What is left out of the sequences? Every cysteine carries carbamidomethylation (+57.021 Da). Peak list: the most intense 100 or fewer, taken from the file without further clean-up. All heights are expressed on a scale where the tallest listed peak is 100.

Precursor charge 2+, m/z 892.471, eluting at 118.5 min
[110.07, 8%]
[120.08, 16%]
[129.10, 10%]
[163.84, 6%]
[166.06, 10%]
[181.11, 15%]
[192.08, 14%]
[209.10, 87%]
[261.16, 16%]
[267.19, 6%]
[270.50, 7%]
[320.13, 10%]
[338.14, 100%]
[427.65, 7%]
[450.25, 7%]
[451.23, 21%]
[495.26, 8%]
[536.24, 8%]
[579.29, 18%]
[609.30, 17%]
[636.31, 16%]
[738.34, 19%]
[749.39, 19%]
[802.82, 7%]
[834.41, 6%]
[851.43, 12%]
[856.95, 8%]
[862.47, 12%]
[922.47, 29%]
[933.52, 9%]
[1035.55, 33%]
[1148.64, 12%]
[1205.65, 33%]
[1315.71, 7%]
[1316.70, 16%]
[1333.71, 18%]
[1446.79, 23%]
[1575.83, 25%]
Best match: AHEIQGIIALENSFNK
Conf.: 0.99
Molecular formula: C79H126N22O25; Theoretical neutral mass: 1782.9264 Da; Explained intensity: 90%; Backbone bonds with an ion: 13 of 15; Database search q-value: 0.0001; Source protein: Probable 2-methylcitrate dehydratase (PDH1, Q12428); Protein positions: 179-194; Residues whose order the peaks leave open: S13-F14, N15-K16
Peak assignments: 110.07 -> imm(H), 120.08 -> imm(F), 129.10 -> y1-H2O, 181.11 -> a2, 209.10 -> b2, 261.16 -> y2, 320.13 -> b3-H2O, 338.14 -> b3, 451.23 -> b4, 495.26 -> y4, 579.29 -> b5, 609.30 -> y5, 636.31 -> b6, 738.34 -> y6, 749.39 -> b7, 834.41 -> y7-NH3, 851.43 -> y7, 856.95 -> y15²⁺, 862.47 -> b8, 922.47 -> y8, 933.52 -> b9, 1035.55 -> y9, 1148.64 -> y10, 1205.65 -> y11, 1315.71 -> y12-H2O, 1316.70 -> y12-NH3, 1333.71 -> y12, 1446.79 -> y13, 1575.83 -> y14

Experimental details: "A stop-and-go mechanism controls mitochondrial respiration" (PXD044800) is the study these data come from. Material from Saccharomyces cerevisiae was analysed. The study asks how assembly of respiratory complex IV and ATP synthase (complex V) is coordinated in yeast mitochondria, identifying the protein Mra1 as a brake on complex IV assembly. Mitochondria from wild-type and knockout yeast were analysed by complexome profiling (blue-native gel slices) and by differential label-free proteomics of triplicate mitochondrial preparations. Conditions of this sample: material: mitochondria. Protease for the digest: trypsin. Instrument used: Orbitrap Exploris 480.